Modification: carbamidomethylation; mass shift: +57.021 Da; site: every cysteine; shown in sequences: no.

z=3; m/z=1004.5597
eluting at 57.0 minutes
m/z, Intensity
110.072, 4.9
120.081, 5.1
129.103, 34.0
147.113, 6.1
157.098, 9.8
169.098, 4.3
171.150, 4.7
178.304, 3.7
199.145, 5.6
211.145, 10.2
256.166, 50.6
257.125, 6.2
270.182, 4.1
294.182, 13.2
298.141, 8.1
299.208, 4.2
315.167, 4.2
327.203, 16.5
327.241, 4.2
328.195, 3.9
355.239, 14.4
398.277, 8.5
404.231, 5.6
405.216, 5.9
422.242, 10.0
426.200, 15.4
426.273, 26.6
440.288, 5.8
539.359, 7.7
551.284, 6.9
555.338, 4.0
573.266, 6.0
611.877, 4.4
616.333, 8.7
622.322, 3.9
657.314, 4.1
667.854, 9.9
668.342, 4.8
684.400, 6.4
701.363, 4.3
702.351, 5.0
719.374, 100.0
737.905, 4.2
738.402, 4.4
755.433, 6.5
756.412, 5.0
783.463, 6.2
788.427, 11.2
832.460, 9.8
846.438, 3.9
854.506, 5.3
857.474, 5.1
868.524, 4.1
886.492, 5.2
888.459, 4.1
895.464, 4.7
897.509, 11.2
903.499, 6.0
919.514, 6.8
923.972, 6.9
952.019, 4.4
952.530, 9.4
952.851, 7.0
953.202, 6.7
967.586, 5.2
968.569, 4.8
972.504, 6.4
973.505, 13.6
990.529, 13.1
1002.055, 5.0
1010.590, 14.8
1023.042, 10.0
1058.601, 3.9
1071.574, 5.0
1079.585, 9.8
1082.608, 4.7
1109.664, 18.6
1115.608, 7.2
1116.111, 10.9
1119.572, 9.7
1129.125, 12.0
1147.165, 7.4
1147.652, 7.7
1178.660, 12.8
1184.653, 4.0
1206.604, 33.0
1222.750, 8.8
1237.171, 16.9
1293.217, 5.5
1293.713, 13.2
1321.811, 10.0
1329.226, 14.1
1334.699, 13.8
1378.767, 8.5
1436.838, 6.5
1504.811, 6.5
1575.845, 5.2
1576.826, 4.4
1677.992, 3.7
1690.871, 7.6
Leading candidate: unknown
Neutral mass: 3010.657 Da

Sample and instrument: Protease used: trypsin. Spectra were acquired by HCD fragmentation; the instrument was Orbitrap Fusion Lumos.